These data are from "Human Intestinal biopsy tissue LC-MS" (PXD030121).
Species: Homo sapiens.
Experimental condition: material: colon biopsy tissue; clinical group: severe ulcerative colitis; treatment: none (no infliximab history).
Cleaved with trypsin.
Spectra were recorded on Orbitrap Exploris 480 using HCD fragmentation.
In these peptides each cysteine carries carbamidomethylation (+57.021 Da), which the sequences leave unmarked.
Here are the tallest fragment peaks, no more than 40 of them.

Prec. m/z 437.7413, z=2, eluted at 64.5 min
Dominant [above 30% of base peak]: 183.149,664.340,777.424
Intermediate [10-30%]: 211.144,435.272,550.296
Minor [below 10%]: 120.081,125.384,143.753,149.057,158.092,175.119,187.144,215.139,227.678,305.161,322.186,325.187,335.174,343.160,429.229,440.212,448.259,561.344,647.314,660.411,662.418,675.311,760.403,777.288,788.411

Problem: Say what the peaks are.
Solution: 120.081 is imm(F), 158.092 is y1-NH3, 175.119 is y1, 183.149 is a2, 211.144 is b2, 305.161 is y2-NH3, 322.186 is y2, 325.187 is b3, 343.160 is int. LND, 429.229 is p-NH3++, 435.272 is y3, 440.212 is b4, 550.296 is y4, 647.314 is y5-NH3, 664.340 is y5, 760.403 is y6-NH3, 777.424 is y6

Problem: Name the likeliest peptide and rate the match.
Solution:
1. PLNDLFR | high

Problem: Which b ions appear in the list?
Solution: b2, b3 and b4.

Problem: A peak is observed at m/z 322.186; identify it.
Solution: The peak at m/z 322.186 is y2: the last 2 residues (FR), charge 1+.